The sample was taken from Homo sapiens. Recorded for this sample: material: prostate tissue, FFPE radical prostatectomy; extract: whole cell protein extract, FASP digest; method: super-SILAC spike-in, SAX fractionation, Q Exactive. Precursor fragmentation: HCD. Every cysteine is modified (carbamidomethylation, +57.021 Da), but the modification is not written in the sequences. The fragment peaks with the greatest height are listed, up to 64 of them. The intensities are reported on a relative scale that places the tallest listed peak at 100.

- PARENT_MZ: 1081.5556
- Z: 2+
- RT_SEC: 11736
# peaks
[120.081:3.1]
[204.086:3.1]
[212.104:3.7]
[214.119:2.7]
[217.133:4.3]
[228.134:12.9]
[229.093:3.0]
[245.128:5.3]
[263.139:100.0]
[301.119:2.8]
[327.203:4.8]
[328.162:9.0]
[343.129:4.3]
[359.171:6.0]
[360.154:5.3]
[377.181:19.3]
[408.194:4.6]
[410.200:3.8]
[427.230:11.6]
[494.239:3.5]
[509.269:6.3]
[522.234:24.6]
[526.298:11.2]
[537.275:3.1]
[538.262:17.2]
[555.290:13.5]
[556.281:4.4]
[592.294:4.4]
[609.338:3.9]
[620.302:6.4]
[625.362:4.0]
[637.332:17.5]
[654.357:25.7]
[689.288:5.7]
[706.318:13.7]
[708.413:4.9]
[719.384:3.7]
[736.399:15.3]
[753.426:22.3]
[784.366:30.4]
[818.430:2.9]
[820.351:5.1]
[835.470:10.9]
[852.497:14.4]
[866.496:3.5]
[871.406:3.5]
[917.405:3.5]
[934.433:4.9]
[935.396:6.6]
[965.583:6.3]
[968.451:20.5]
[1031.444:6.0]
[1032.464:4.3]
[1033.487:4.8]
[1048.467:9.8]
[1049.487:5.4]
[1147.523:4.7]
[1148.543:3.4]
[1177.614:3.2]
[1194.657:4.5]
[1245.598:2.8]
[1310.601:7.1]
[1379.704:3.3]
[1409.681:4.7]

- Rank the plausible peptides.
  1. VQVNNVVVLDNPSPFYNPF (confidence 99%)

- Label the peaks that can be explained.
  120.081 [F immonium], 212.104 [internal-NP], 214.119 [internal-VN], 228.134 [b2], 229.093 [internal-NN], 245.128 [y2-18], 263.139 [y2], 327.203 [b3], 328.162 [internal-VNN], 359.171 [y3-18], 360.154 [y3-17], 377.181 [y3], 408.194 [internal-PFY], 427.230 [internal-VNNV], 522.234 [y4-18], 537.275 [b5-18], 538.262 [b5-17], 555.290 [b5], 637.332 [b6-17], 654.357 [b6], 706.318 [internal-PSPFYN], 736.399 [b7-17], 753.426 [b7], 784.366 [y6], 835.470 [b8-17], 852.497 [b8], 871.406 [y7], 965.583 [b9], 968.451 [y8], 1177.614 [b11-17], 1194.657 [b11], 1310.601 [y11], 1409.681 [y12]

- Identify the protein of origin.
  Histone chaperone ASF1A (ASF1A, Q9Y294), residues 4 to 22.

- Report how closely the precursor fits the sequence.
  That is an error of +5.7 ppm, since the calculated m/z is 1081.5495.